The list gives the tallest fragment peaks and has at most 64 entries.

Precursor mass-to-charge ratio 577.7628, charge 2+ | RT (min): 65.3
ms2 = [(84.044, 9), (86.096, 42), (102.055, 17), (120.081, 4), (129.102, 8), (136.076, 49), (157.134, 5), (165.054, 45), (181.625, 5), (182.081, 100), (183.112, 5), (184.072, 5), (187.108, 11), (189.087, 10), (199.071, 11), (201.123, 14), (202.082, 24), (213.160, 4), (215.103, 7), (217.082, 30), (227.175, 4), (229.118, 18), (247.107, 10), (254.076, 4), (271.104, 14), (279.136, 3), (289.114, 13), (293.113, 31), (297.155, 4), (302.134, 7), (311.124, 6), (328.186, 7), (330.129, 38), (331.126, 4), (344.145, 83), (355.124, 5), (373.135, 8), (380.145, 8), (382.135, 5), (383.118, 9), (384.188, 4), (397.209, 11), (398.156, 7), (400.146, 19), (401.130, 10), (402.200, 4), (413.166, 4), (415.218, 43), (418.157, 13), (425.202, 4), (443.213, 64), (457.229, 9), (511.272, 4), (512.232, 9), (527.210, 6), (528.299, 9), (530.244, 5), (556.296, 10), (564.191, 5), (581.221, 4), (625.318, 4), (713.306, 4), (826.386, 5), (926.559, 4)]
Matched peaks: y1 = 182.081 | y2 = 311.124 | y3 = 398.156 | b2 = 229.118 | b3 = 344.145 | b4 = 443.213 | b5 = 556.296 | y2-H2O = 293.113 | y3-H2O = 380.145 | y5-H2O = 581.221 | b4-H2O = 425.202 | b6-H2O = 625.318 | b8-H2O = 826.386 | a2 = 201.123 | a4 = 415.218 | a5 = 528.299 | int. SN-H2O = 184.072 | int. DV-CO = 187.108 | int. SE-CO = 189.087 | int. SE-H2O = 199.071 | int. SN = 202.082 | int. VI = 213.160 | int. DV = 215.103 | int. SE = 217.082 | int. SNS-H2O = 271.104 | int. SNS = 289.114 | int. DVI = 328.186 | int. DDV = 330.129 | int. NSE = 331.126 | int. ISNS = 402.200 | int. SNSE = 418.157 | immonium E-H2O = 84.044 | immonium L/I = 86.096 | immonium E = 102.055 | immonium Y = 136.076
Putative peptide: IDDVISNSEY [99%]
Modifications: none | Molecular formula: C49H75N11O21 | Monoisotopic mass: 1153.5139 Da | Share of listed intensity explained: 76% | Bond coverage: 7 of 9

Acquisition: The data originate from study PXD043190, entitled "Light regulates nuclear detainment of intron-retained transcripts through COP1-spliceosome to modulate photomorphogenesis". The sample was obtained from Arabidopsis thaliana. Sample details: genotype: DCS2 overexpression (YFP tag); treatment: immunoprecipitation bait DCS2 (YFP tag). Proteolysis: trypsin. Data were collected with HCD fragmentation on Orbitrap Fusion.